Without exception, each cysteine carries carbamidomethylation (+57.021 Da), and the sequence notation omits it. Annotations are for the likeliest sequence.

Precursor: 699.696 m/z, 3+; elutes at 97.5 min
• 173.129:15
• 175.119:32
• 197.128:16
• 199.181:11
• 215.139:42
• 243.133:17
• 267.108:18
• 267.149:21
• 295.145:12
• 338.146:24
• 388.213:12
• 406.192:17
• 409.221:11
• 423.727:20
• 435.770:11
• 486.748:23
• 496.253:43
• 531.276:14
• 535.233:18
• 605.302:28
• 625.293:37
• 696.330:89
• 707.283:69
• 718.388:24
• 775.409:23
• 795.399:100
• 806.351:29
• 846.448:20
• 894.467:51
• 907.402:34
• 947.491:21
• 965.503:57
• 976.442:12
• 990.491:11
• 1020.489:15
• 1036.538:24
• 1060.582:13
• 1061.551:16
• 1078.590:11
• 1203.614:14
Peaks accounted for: y1 +R (175.119), y3 +YA (409.221), y4 +S (496.253), y5 +E (625.293), y6 +A (696.330), y7 +V (795.399), y8 +V (894.467), y9 +A (965.503), y10 +A (1036.538), b2 +EH (267.108), b3 +A (338.146), b6 +PVA (605.302), b7 +L (718.388), b8 +G (775.409), b8 2+ (388.213), b9 +A (846.448), b9 2+ (423.727), b11 +SG (990.491), b12 2+ +A (531.276), b14 +AA (1203.614), y9-H2O (947.491), b11-H2O 2+ (486.748), int PV (197.128)
Leading candidate: EHAPVALGASGAAAVVAESYAR
Confidence: 98%
Mods: none
Theoretical neutral mass: 2096.0651 Da
Explained intensity: 66%
Bond coverage: 16 of 21
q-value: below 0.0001
Measured neutral mass: 2096.066 Da
Apparently also in the isolation window: ELLGAGHSVTILTVGDEGSDK/3 at m/z 700.03, with b2 (243.133), y4 (406.192), y5 (535.233), y7 (707.283), y8 (806.351), y9 (907.402), y10 (1020.489), b11 (1078.590)

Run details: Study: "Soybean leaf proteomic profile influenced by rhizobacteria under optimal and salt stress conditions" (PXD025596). Sample organism: Glycine max. Recorded for this sample: material: leaf; setting: growth chamber, vermiculite; time: 28 days after planting. Digestion of the proteins employed trypsin. Mass spectrometer used: Q Exactive HF.